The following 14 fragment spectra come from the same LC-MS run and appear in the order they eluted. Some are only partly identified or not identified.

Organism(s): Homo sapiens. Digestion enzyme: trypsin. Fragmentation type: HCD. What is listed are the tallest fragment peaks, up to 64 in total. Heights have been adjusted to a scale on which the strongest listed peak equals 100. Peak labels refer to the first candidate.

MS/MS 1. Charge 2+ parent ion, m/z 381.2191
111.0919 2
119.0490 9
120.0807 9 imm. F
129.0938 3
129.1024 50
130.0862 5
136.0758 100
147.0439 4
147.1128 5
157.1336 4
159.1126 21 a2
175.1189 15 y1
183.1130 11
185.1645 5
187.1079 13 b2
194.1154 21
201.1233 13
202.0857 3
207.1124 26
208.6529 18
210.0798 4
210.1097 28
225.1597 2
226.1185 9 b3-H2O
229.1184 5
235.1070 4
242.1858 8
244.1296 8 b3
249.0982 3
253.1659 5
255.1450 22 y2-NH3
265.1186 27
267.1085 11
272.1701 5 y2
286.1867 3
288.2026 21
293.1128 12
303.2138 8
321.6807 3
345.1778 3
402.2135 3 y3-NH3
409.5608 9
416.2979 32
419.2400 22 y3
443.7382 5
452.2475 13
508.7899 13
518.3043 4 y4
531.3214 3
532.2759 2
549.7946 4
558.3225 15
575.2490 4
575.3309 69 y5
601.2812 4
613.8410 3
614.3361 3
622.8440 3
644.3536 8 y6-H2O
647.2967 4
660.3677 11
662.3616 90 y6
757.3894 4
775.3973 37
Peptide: VSGVFPR
Match confidence: almost certain, 99%
Source protein: Zinc finger and BTB domain-containing protein 9 (ZBTB9, Q96C00)
Protein positions: 240-246
Neutral mass: 760.424 Da
Order taken from the database: none

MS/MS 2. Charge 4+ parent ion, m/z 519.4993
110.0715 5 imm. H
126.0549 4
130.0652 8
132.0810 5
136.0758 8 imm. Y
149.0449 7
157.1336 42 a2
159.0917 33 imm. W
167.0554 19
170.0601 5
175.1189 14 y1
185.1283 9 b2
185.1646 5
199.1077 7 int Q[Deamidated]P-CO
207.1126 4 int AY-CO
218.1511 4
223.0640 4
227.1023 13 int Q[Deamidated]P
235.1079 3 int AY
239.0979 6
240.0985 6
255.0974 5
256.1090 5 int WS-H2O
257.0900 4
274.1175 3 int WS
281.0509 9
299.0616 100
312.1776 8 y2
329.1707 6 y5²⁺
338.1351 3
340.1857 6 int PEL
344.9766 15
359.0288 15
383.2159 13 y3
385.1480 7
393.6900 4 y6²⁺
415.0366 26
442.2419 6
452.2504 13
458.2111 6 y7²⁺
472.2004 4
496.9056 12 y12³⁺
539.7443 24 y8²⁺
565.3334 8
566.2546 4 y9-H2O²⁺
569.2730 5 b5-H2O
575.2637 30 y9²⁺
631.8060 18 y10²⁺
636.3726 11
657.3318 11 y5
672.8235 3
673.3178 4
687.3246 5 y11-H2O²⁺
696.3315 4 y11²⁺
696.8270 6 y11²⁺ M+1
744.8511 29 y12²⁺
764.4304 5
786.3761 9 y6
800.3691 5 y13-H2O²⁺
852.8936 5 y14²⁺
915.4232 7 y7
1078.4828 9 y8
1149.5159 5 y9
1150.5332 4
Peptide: AIWSQ[Deamidated]PELAYEEHHAHR
Match confidence: almost certain, 99%
Source protein: Xaa-Arg dipeptidase (PM20D2, Q8IYS1)
Protein positions: 44-60
Neutral mass: 2073.968 Da
Order taken from the database: A1-I2, S4-Q5

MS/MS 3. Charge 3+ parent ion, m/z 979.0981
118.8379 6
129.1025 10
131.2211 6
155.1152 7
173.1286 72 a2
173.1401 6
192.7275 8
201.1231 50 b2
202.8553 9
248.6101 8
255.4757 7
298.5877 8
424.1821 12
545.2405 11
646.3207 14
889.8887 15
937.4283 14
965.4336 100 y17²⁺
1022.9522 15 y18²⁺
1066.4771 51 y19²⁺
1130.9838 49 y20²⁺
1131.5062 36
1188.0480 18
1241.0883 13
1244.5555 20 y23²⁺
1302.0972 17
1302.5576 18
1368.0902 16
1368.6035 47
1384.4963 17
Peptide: TVMDGGLESDGPNMTENGLEDESRPQR isolated at M+1
Match confidence: about even, 60%
Neutral mass: 2934.272 Da (M+1 peak)

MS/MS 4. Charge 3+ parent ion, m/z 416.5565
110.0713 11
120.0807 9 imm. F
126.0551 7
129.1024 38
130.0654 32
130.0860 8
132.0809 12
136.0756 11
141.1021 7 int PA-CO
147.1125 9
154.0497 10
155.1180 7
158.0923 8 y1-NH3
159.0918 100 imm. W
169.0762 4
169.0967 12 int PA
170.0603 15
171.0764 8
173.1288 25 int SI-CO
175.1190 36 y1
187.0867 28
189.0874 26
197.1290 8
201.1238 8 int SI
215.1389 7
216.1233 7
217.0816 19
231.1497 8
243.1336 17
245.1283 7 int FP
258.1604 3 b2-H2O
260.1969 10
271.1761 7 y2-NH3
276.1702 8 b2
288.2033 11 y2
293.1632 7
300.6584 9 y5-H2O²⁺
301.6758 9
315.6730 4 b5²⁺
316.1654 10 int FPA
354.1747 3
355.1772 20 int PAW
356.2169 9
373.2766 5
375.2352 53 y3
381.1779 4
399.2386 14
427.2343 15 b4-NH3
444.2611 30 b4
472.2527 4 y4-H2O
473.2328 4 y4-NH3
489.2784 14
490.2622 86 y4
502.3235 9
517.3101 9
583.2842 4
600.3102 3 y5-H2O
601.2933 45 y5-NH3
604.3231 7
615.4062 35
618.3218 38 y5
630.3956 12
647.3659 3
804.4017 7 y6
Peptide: KFPAWQN[Deamidated]SIR
Match confidence: highly likely, 95%
Neutral mass: 1246.648 Da
Order taken from the database: K1-F2, P3-A4

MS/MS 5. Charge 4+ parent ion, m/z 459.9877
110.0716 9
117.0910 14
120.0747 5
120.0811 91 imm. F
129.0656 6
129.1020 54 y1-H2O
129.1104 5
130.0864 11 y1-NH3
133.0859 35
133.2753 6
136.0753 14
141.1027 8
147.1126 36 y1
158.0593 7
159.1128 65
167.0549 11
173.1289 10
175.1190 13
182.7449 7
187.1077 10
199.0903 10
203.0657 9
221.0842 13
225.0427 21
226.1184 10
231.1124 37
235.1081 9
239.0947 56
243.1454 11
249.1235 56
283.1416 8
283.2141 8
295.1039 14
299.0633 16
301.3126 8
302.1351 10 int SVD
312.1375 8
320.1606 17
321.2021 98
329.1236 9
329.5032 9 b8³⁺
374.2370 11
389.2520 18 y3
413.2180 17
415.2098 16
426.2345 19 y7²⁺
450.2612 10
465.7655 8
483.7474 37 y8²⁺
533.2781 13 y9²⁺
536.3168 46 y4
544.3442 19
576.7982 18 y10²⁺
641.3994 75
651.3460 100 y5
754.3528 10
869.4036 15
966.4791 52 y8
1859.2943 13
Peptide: [Carbamyl]-RKDEISVDSLDFNKK
Match confidence: highly likely, 90%
Source protein: Serine/threonine-protein phosphatase 2A 55 kDa regulatory subunit B delta isoform (PPP2R2D, Q66LE6)
Protein positions: 410-424
Neutral mass: 1835.922 Da
Order taken from the database: R1-I5, S9-L10, N13-K14

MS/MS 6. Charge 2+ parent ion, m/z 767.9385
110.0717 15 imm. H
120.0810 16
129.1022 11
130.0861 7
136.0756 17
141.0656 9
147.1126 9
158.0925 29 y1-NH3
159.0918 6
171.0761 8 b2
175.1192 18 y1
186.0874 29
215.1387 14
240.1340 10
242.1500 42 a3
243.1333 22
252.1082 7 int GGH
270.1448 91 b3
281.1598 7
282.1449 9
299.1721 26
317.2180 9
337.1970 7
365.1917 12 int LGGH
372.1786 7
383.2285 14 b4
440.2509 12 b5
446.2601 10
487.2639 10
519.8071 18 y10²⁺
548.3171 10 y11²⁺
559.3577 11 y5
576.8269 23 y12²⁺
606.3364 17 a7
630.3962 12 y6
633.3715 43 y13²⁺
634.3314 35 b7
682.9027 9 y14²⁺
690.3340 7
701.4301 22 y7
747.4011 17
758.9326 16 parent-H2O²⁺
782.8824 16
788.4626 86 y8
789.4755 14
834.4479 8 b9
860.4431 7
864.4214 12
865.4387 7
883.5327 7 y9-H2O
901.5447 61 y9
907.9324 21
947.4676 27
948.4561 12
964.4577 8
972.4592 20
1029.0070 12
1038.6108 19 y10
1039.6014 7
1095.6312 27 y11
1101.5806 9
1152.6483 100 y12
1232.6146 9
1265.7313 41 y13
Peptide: [Acetyl]-GAVLGGHLSAASALLR
Match confidence: almost certain, 99%
Source protein: Forkhead box protein D4 (FOXD4, Q12950)
Protein positions: 382-397
Neutral mass: 1533.862 Da
Order taken from the database: G1-A2, S12-L15

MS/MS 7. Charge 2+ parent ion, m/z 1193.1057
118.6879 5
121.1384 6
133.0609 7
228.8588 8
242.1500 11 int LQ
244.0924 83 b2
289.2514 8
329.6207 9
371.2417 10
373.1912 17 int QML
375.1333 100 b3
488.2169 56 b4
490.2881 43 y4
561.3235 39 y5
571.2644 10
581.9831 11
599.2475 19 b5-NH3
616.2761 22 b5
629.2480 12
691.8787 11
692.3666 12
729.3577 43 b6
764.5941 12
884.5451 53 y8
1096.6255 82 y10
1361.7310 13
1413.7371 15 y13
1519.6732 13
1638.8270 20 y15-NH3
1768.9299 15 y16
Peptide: DQMLQIQNSTEPDPLLATLEK isolated at M+1
Match confidence: highly likely, 90%
Source protein: Serine/threonine-protein phosphatase 6 regulatory subunit 3 (PPP6R3, Q5H9R7)
Protein positions: 224-244
Neutral mass: 2384.197 Da (M+1 peak)
Order taken from the database: D1-Q2, Q7-N8, S9-E11, P12-D13, P14-L16, T18-K21

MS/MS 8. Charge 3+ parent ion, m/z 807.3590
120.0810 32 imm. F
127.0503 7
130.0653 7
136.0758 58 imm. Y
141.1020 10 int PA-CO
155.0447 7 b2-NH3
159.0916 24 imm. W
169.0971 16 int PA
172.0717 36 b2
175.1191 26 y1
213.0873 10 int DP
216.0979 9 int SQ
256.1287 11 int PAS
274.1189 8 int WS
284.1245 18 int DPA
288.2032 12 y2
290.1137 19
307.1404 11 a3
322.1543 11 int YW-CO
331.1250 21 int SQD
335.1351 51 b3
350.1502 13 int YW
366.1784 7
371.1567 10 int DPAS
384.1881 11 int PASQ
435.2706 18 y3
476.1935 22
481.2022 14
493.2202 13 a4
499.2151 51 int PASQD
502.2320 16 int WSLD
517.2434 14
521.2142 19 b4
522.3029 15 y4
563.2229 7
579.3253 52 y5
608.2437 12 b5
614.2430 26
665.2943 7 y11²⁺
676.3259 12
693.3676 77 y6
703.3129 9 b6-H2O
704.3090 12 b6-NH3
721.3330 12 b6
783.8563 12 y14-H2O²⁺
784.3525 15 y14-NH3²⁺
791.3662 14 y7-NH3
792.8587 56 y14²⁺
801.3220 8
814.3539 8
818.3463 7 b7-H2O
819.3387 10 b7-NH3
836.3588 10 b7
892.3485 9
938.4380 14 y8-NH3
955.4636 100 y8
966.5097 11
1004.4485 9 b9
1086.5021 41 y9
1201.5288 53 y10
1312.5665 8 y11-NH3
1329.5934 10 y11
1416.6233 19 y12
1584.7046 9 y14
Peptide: GNYWSLDPASQDMFDNGSFLR
Match confidence: almost certain, 99%
Neutral mass: 2419.055 Da
Order taken from the database: G1-N2, P8-A9, F14-D15

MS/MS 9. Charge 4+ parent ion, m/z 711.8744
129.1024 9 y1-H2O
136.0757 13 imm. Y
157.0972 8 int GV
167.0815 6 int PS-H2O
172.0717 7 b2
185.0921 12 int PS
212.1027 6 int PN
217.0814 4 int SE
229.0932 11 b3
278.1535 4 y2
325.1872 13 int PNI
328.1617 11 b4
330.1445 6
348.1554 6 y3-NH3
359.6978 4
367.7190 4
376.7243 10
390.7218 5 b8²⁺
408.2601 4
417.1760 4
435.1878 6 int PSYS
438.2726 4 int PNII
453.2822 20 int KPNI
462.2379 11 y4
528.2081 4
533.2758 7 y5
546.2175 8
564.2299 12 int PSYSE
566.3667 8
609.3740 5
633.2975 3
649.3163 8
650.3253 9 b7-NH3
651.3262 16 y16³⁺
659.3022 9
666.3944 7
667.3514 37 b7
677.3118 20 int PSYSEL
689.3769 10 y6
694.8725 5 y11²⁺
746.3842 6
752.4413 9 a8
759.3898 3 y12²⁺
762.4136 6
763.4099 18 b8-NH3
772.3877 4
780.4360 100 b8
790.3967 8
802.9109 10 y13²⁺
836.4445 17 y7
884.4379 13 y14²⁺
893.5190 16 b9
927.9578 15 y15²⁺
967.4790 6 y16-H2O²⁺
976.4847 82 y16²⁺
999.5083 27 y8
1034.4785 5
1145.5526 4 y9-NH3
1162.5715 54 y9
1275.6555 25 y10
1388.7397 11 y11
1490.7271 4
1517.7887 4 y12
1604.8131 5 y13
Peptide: NGGVKPNIIPSYSELIYYFRAPSMK
Match confidence: almost certain, 99%
Source protein: Xaa-Arg dipeptidase (PM20D2, Q8IYS1)
Protein positions: 257-281
Neutral mass: 2843.468 Da
Order taken from the database: N1-G2, K5-N7, P22-S23, M24-K25

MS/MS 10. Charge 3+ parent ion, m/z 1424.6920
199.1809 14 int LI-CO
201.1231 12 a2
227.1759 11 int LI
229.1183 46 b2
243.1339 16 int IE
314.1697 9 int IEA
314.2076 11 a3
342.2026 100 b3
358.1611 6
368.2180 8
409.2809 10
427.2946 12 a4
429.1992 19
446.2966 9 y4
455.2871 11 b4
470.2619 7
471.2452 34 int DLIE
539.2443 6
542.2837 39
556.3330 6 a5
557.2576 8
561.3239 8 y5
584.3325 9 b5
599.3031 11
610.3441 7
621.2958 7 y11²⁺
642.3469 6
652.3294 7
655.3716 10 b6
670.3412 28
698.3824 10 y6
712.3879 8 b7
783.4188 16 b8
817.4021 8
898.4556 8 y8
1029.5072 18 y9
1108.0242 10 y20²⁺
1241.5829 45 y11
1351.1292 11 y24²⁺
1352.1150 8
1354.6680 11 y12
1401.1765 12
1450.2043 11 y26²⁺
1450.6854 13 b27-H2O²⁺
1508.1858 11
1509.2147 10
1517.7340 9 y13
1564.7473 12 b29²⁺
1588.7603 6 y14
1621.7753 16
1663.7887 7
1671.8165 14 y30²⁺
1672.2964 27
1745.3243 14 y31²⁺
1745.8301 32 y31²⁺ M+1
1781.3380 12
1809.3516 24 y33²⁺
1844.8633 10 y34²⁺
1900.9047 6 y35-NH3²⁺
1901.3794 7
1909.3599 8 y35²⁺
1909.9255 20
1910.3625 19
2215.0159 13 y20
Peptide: IDLIEAGAFTNLDVVFMAHPSQENAAYLPDMAEHDVTVK
Match confidence: almost certain, 99%
Source protein: Xaa-Arg dipeptidase (PM20D2, Q8IYS1)
Protein positions: 171-209
Neutral mass: 4271.054 Da
Order taken from the database: I1-D2, T10-D13, F16-H19, P20-A25, A32-E33, V36-K39

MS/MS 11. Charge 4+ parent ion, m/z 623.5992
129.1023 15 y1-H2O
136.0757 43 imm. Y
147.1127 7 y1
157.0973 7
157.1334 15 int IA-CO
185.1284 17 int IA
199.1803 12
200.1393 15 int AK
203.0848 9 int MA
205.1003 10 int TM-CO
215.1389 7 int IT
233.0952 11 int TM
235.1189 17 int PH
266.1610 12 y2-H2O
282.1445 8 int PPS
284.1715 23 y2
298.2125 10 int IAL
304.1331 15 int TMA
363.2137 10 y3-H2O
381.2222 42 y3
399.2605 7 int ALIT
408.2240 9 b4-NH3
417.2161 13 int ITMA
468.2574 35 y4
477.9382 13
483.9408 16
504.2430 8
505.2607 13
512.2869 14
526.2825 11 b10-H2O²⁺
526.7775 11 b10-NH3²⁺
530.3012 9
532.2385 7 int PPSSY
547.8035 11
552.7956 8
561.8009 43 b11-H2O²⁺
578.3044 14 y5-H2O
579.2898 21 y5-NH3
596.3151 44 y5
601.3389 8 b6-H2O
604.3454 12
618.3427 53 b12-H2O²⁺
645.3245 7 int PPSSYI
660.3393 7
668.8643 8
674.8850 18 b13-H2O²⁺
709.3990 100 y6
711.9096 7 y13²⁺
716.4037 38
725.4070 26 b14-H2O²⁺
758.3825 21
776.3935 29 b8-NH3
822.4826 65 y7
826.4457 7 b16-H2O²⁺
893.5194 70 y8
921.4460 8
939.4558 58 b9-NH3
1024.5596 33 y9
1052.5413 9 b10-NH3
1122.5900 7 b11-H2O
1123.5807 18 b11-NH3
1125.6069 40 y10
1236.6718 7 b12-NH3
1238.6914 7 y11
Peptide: QPAKPPSSYIALITMAILQSPHK
Match confidence: almost certain, 99%
Source protein: Forkhead box protein D4 (FOXD4, Q12950)
Protein positions: 101-123
Neutral mass: 2490.368 Da
Order taken from the database: Q1-I10, A11-L12

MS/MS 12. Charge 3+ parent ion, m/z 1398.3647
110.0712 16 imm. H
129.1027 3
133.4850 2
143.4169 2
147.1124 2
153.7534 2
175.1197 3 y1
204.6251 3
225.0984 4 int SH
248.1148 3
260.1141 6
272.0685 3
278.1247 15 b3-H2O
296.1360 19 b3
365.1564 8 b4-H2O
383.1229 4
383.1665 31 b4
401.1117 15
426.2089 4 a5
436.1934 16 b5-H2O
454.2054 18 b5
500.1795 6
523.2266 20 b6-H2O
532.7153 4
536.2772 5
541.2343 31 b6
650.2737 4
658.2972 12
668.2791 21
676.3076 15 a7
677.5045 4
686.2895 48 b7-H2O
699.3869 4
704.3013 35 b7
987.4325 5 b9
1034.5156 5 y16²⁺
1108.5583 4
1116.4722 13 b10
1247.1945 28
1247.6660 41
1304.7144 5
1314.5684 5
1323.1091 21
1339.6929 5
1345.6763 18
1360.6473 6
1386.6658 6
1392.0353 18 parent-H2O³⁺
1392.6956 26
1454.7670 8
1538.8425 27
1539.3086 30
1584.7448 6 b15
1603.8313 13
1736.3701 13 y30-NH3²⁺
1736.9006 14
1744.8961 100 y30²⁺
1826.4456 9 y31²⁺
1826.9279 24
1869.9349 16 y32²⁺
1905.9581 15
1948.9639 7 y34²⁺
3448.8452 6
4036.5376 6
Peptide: ASHSASYPWEGLNALDAAVLAYNNLSVFRQQMKPTWR isolated at M+1
Match confidence: less likely, 35%
Runners-up: ASHSASYPWEGLNALDAAVLAYNN[Deamidated]LSVFRQQMKPTWR (less likely, 15%); ASHSASYPWEGLNALDAAVLAYN[Deamidated]NLSVFRQQMKPTWR (less likely, 15%); ASHSASYPWEGLNALDAAVLAYNNLSVFRQ[Deamidated]QMKPTWR (less likely, 10%)
Neutral mass: 4192.072 Da (M+1 peak)

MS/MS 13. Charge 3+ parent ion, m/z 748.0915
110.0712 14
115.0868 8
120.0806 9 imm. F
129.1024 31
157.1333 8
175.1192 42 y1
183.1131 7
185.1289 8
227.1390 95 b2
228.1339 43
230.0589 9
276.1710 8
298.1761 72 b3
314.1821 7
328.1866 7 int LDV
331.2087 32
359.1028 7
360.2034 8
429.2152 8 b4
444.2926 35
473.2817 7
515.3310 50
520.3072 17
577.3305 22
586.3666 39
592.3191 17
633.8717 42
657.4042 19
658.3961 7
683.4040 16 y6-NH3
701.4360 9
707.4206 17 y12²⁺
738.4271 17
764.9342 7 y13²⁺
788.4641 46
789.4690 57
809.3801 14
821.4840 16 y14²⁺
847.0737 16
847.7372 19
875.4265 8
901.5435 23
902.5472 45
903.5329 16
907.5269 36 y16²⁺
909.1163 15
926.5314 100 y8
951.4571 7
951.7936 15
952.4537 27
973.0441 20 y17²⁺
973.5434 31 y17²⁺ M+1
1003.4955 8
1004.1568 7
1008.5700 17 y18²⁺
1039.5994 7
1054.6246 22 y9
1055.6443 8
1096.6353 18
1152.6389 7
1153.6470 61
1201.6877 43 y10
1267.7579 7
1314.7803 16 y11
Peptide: [Acetyl]-ALAMTALDVIFKPELLEGIR
Match confidence: almost certain, 99%
Source protein: Xaa-Arg dipeptidase (PM20D2, Q8IYS1)
Protein positions: 400-419
Neutral mass: 2241.253 Da
Order taken from the database: A1-L2, T5-A6, P13-I19

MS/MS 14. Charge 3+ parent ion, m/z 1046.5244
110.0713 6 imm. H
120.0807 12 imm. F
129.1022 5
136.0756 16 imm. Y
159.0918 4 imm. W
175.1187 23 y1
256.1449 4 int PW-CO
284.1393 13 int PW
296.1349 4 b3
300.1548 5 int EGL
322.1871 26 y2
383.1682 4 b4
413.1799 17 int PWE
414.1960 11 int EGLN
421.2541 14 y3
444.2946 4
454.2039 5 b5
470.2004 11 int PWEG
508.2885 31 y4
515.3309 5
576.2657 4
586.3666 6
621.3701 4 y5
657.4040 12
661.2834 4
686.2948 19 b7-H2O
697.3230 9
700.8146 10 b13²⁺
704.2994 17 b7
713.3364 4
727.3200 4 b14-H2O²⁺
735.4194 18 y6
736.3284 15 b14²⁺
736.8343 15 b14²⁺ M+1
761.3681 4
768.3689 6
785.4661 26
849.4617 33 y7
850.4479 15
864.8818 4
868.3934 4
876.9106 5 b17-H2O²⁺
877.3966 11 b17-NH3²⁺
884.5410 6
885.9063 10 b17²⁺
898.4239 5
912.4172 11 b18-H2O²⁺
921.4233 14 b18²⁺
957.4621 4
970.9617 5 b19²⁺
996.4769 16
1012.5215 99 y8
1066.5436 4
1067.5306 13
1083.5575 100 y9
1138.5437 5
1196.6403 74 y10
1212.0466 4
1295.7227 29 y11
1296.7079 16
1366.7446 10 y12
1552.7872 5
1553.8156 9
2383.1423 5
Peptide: ASHSASYPWEGLNALDAAVLAYNNLSVFR isolated at M+1
Match confidence: highly likely, 90%
Source protein: Xaa-Arg dipeptidase (PM20D2, Q8IYS1)
Protein positions: 214-242
Neutral mass: 3136.551 Da (M+1 peak)
Order taken from the database: A1-H3, S6-Y7, P8-N13, L15-A17